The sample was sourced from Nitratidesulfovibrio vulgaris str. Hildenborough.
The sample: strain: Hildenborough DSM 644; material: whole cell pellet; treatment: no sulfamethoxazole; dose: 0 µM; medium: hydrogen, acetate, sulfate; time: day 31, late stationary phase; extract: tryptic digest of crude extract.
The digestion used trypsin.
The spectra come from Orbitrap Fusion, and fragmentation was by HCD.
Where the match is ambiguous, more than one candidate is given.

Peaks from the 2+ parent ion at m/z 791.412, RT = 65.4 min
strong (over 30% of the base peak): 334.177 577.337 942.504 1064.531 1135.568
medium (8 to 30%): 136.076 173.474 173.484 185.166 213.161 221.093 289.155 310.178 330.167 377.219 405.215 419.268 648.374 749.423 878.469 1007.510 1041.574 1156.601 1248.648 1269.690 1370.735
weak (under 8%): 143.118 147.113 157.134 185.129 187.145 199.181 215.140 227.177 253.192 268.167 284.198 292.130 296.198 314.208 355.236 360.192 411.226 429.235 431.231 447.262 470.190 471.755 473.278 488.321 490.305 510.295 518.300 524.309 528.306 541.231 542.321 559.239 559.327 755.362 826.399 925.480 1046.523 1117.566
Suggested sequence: YGIIAGEETAPGIYK, 0.99
Molecular formula: C73H112N16O23
Theoretical neutral mass: 1580.8086 Da
Cleavages seen: 11 of 14
Protein: UTP--glucose-1-phosphate uridylyltransferase (galU, Q72CK0)
Organism: Nitratidesulfovibrio vulgaris
Neutral mass: 1580.809 Da
Interpreted peaks: y5 (577.337); y10 (1064.531); y11 (1135.568); b3 (334.177); y12 (1248.648); b2 (221.093); y2 (310.178); y8 (878.469); y7 (749.423); y6 (648.374); y9 (1007.510); a4 (419.268); imm Y (136.076); internal GII (284.198); internal GIIA (355.236); internal PGIY (431.231); internal II-CO (199.181); internal PGI (268.167); a5 (490.305); internal II (227.177); y10-H2O (1046.523); internal IA (185.129); b5 (518.300); y11-H2O (1117.566); y1 (147.113); b4 (447.262); internal IA-CO (157.134)